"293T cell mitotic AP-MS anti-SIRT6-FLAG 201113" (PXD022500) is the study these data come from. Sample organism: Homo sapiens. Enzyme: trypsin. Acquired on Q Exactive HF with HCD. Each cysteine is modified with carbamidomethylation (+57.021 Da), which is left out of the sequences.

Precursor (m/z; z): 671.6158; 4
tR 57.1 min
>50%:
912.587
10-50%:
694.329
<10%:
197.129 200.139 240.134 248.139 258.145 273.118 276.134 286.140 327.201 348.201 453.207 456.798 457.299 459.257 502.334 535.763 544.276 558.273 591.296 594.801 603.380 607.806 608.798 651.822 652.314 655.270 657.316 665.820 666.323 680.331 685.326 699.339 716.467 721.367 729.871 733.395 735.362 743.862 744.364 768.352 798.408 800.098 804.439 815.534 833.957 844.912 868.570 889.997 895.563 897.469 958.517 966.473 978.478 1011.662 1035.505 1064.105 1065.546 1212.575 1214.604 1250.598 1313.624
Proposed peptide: DGLGNTPLHLAACTNHVPVITTLLR, probability 0.90
Modifications: only the fixed ones
Calculated mass: 2682.4276 Da
Error: +2.4 ppm
Bonds covered: 10 of 24
Residues the ladder does not order: D1-L3, G4-L8, L10-N15, T22-R25
Peaks accounted for:
502.334 → y4
603.380 → y5
716.467 → y6
815.534 → y7
912.587 → y8
456.798 → y8++
1011.662 → y9
889.997 → y16++
958.517 → y17++
800.098 → y22+++
286.140 → b3
768.352 → b15++
558.273 → b16+++
591.296 → b17+++
895.563 → y8-NH3
651.822 → b13-H2O++
652.314 → b13-NH3++
258.145 → a3
197.129 → internal VP
273.118 → internal GNT
348.201 → internal PLH